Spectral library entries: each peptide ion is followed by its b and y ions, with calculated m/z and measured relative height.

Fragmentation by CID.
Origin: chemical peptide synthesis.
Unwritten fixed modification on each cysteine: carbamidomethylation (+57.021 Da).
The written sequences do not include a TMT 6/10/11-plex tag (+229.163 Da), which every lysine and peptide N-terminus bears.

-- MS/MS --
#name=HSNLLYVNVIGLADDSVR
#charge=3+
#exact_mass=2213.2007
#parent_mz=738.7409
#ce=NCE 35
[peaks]
274.187:3.0 (y2)
341.198:2.0 (b4++)
361.219:4.0 (y3)
397.740:3.0 (b5++)
476.246:8.0 (y4)
479.271:12.0 (b6++)
522.788:2.0 (y10++)
528.806:9.0 (b7++)
568.304:6.0 (b3)
579.809:2.0 (y11++)
591.273:43.0 (y5)
629.344:2.0 (y12++)
635.361:100.0 (b9++)
662.310:43.0 (y6)
681.388:2.0 (b4)
691.903:61.0 (b10++)
710.875:11.0 (y13++)
720.414:48.0 (b11++)
775.394:21.0 (y7)
776.956:38.0 (b12++)
794.472:6.0 (b5)
812.475:34.0 (b13++)
823.959:3.0 (y15++)
832.416:64.0 (y8)
869.988:9.0 (b14++)
927.502:14.0 (b15++)
945.500:41.0 (y9)
957.536:5.0 (b6)
971.018:17.0 (b16++)
1020.552:17.0 (b17++)
1044.568:4.0 (y10)
1056.604:5.0 (b7)
1158.611:5.0 (y11)
1257.680:1.0 (y12)
1269.715:2.0 (b9)

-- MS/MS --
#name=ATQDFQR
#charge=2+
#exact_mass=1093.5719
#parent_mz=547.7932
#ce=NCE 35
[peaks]
175.119:7.0 (y1)
301.207:5.0 (b1)
303.178:1.0 (y2)
402.255:4.0 (b2)
450.246:82.0 (y3)
530.314:12.0 (b3)
565.273:2.0 (y4)
645.341:100.0 (b4)
693.331:2.0 (y5)
792.409:11.0 (b5)
794.379:8.0 (y6)
920.468:13.0 (b6)

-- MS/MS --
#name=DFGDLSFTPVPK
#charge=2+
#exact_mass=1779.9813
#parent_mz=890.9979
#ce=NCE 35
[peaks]
345.197:10.0 (b1)
376.276:11.0 (y1)
473.328:100.0 (y2)
492.266:4.0 (b2)
549.287:3.0 (b3)
572.397:3.0 (y3)
645.369:3.0 (y10++)
664.314:61.0 (b4)
669.450:41.0 (y4)
770.497:15.0 (y5)
777.398:15.0 (b5)
864.430:15.0 (b6)
917.566:8.0 (y6)
1004.598:12.0 (y7)
1011.498:16.0 (b7)
1112.546:34.0 (b8)
1117.682:33.0 (y8)
1209.599:3.0 (b9)
1232.709:2.0 (y9)
1289.730:4.0 (y10)
1308.667:47.0 (b10)
1405.720:4.0 (b11)
1436.799:5.0 (y11)

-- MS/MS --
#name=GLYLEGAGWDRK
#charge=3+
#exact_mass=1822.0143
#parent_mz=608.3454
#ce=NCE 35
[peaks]
266.692:21.0 (y2++)
287.192:2.0 (b1)
376.276:13.0 (y1)
400.276:6.0 (b2)
417.245:1.0 (y4++)
445.756:2.0 (y5++)
509.785:46.0 (y7++)
532.377:4.0 (y2)
563.339:9.0 (b3)
574.307:4.0 (y8++)
630.849:12.0 (y9++)
647.404:1.0 (y3)
676.423:11.0 (b4)
712.380:10.0 (y10++)
724.380:7.0 (b11++)
768.922:7.0 (y11++)
805.466:25.0 (b5)
833.483:100.0 (y4)
862.487:7.0 (b6)
890.505:1.0 (y5)
933.524:5.0 (b7)
990.546:6.0 (b8)
1018.563:3.0 (y7)
1291.652:9.0 (b10)

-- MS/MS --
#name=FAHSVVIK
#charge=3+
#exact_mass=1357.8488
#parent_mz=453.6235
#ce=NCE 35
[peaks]
293.171:19.0 (b3++)
294.718:2.0 (y3++)
336.687:58.0 (b4++)
376.276:47.0 (y1)
377.239:72.0 (b1)
386.221:100.0 (b5++)
435.755:75.0 (b6++)
489.360:88.0 (y2)
491.816:5.0 (y7++)
492.297:22.0 (b7++)
585.335:14.0 (b3)
588.428:98.0 (y3)
672.367:3.0 (b4)
687.497:6.0 (y4)
771.435:3.0 (b5)
774.529:3.0 (y5)

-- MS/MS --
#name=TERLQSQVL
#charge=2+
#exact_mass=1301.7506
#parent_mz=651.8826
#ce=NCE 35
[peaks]
231.170:2.0 (y2)
331.218:2.0 (b1)
365.226:1.0 (b4++)
429.256:6.0 (b5++)
446.261:1.0 (y4)
460.260:7.0 (b2)
472.772:5.0 (b6++)
536.801:100.0 (b7++)
574.320:4.0 (y5)
586.335:73.0 (b8++)
616.362:4.0 (b3)
729.446:3.0 (b4)
843.505:10.0 (y7)
857.504:7.0 (b5)
944.536:4.0 (b6)
972.547:5.0 (y8)
1072.595:12.0 (b7)
1171.663:1.0 (b8)

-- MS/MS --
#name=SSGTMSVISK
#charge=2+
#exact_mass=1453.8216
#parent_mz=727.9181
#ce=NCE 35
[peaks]
317.202:19.0 (b1)
376.276:45.0 (y1)
404.234:15.0 (b2)
447.270:2.0 (y6++)
461.256:12.0 (b3)
463.308:100.0 (y2)
562.303:43.0 (b4)
569.821:1.0 (y9++)
576.392:86.0 (y3)
675.460:42.0 (y4)
693.344:47.0 (b5)
762.492:74.0 (y5)
780.376:51.0 (b6)
879.444:73.0 (b7)
893.533:42.0 (y6)
992.528:76.0 (b8)
994.580:19.0 (y7)
1051.602:30.0 (y8)
1079.560:25.0 (b9)
1138.634:36.0 (y9)

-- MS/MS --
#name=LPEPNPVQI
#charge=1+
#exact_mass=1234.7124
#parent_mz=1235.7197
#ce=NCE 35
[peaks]
440.307:1.0 (b2)
456.282:13.0 (y4)
569.350:38.0 (b3)
570.325:2.0 (y5)
667.377:57.0 (y6)
780.445:46.0 (b5)
796.420:1.0 (y7)
877.498:5.0 (b6)
893.473:100.0 (y8)
976.567:37.0 (b7)
1104.625:66.0 (b8)

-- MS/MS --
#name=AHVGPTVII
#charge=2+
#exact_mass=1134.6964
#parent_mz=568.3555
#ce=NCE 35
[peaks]
245.186:3.0 (y2)
297.682:2.0 (b4++)
301.207:2.0 (b1)
344.254:3.0 (y3)
346.208:1.0 (b5++)
396.732:13.0 (b6++)
418.255:1.0 (y8++)
438.266:47.0 (b2)
445.302:8.0 (y4)
446.266:80.0 (b7++)
502.808:100.0 (b8++)
537.335:18.0 (b3)
542.355:5.0 (y5)
594.356:9.0 (b4)
599.376:5.0 (y6)
698.445:3.0 (y7)
792.457:10.0 (b6)
891.525:8.0 (b7)

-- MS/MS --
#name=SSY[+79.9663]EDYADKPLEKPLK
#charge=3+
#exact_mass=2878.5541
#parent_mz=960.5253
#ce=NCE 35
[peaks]
376.276:4.0 (y1)
472.339:4.0 (y4++)
586.413:9.0 (y3)
641.929:7.0 (y7++)
776.307:2.0 (b4)
799.363:4.0 (b9++)
820.558:100.0 (y8++)
878.071:6.0 (y9++)
891.333:18.0 (b5)
904.431:3.0 (b11++)
913.590:4.0 (y10++)
943.670:8.0 (y4)
995.121:23.0 (y11++)
1052.635:2.0 (y12++)
1054.397:4.0 (b6)
1072.713:2.0 (y5)
1117.156:1.0 (y13++)
1125.434:3.0 (b7)
1147.582:5.0 (b13++)
1185.797:2.0 (y6)
1240.461:32.0 (b8)
1252.650:3.0 (b15++)
1282.187:2.0 (y15++)
1282.850:8.0 (y7)

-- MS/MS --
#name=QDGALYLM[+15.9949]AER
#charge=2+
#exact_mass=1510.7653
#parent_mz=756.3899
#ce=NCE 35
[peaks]
473.256:100.0 (b2)
714.398:20.0 (b5)
877.462:20.0 (b6)
990.546:20.0 (b7)
1039.524:60.0 (y9)

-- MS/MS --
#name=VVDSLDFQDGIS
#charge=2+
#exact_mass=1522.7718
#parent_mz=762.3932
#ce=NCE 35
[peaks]
428.307:16.7 (b2)
743.450:50.0 (b5)
858.477:50.0 (b6)
1005.545:66.7 (b7)
1133.604:50.0 (b8)
1248.631:16.7 (b9)
1305.652:100.0 (b10)

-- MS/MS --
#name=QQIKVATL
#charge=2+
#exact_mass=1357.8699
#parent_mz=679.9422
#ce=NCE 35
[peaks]
358.229:9.0 (b1)
478.818:38.0 (b4++)
486.287:10.0 (b2)
528.352:66.0 (b5++)
563.871:100.0 (b6++)
599.371:9.0 (b3)
614.395:73.0 (b7++)
760.513:12.0 (y5)
873.597:8.0 (y6)
956.629:1.0 (b4)
1001.656:13.0 (y7)
1055.698:1.0 (b5)
1126.735:1.0 (b6)

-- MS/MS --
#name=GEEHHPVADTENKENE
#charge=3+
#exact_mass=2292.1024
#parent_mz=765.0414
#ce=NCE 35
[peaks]
287.192:1.0 (b1)
341.672:2.0 (b4++)
391.146:1.0 (y3)
410.201:30.0 (b5++)
416.234:13.0 (b2)
458.727:8.0 (b6++)
508.262:37.0 (b7++)
543.780:16.0 (b8++)
545.277:43.0 (b3)
546.772:15.0 (y7++)
601.294:62.0 (b9++)
639.804:4.0 (y9++)
651.817:5.0 (b10++)
682.336:100.0 (b4)
689.338:1.0 (y10++)
716.339:97.0 (b11++)
737.865:92.0 (y11++)
748.404:16.0 (y4)
773.360:3.0 (b12++)
806.394:26.0 (y12++)
819.395:94.0 (b5)
862.447:25.0 (y5)
874.924:28.0 (y13++)
939.445:7.0 (y14++)
951.989:4.0 (b13++)
991.489:14.0 (y6)
1015.516:2.0 (b7)
1016.510:4.0 (b14++)
1086.553:2.0 (b8)
1092.537:31.0 (y7)
1207.564:15.0 (y8)
1278.601:23.0 (y9)
1377.670:4.0 (y10)
1474.722:27.0 (y11)